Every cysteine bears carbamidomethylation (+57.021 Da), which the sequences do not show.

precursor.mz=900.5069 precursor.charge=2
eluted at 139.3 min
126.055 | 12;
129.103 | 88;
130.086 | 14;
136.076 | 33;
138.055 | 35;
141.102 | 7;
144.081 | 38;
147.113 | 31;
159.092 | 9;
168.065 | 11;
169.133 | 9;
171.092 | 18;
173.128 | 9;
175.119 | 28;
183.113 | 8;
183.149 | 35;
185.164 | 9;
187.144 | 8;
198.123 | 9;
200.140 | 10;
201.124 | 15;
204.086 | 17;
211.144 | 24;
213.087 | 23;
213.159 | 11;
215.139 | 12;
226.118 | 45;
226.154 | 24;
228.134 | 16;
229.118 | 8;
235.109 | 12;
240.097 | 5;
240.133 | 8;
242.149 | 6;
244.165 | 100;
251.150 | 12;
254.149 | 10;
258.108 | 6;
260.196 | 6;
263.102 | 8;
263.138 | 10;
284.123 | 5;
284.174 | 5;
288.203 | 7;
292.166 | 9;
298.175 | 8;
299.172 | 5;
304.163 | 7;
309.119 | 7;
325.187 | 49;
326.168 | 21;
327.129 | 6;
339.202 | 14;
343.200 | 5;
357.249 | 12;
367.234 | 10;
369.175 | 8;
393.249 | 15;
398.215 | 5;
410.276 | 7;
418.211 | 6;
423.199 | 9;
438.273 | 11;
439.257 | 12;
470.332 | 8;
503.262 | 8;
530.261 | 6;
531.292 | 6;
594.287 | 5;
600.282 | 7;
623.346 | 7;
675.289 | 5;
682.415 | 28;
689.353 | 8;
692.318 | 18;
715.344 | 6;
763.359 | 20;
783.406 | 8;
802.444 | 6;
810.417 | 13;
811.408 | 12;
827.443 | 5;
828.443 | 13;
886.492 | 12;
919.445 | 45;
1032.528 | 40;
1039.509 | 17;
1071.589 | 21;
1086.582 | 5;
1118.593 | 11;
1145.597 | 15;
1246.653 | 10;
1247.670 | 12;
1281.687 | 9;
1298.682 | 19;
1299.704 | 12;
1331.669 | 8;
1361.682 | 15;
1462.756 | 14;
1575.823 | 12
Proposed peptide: YKPINLGQGFPDILPK
Posterior probability: 99%
Lower-ranked matches: none found
Molecular formula: C86H134N20O22
Calculated monoisotopic mass: 1798.9982 Da
Intensity explained: 27%
Bonds covered: 8 of 15
Taxon: Schistosoma mansoni
Neutral mass: 1798.999 Da
Stretches of unproven order: Y1-K2, P3-L6, G7-Q8, G9-F10, P11-D12
Annotated peaks: 129.103: y1-H2O, 130.086: y1-NH3, 136.076: imm Y, 147.113: y1, 226.154: y2-H2O, 244.165: y2, 292.166: b2, 357.249: y3, 470.332: y4, 682.415: y6, 827.443: b15²⁺, 886.492: y8, 1071.589: y10, 1118.593: b10, 1281.687: y12-NH3

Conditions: The sample was sourced from Schistosoma mansoni. Proteins were cut into peptides with trypsin.